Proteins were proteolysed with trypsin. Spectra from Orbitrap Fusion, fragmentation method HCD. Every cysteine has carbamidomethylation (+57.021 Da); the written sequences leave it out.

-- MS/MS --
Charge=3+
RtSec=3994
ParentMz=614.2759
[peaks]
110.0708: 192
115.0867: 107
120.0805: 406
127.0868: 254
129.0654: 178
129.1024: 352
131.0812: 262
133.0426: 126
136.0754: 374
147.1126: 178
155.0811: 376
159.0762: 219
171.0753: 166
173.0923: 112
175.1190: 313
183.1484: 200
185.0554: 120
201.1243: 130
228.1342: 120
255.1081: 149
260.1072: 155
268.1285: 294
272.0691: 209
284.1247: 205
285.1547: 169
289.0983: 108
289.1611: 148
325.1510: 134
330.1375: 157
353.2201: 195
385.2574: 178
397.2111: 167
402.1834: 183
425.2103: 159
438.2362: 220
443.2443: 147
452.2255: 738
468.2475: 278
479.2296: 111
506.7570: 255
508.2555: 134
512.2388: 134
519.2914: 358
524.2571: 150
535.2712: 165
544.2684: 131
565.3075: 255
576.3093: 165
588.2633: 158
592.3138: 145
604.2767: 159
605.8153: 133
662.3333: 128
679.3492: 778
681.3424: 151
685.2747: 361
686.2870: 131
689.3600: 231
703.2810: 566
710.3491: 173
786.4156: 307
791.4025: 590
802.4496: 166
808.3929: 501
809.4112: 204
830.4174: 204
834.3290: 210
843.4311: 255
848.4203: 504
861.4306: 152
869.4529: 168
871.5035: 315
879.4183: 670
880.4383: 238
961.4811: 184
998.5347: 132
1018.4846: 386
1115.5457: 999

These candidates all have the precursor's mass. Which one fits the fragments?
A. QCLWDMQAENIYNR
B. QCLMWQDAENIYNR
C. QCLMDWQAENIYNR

Which one? A, QCLWDMQAENIYNR. b and y ions that find a matching peak: 12 for A, 9 for B and 10 for C.

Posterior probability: 0.99
Assigned peaks: 133.04 [imm C(cam)] | 136.08 [imm Y] | 175.12 [y1] | 272.07 [b2-NH3] | 289.10 [b2] | 289.16 [y2] | 402.18 [b3] | 452.23 [y3] | 565.31 [y4] | 588.26 [b4] | 662.33 [y5-NH3] | 679.35 [y5] | 685.27 [b5-H2O] | 703.28 [b5] | 808.39 [y6] | 834.33 [b6] | 861.43 [y7-H2O] | 879.42 [y7]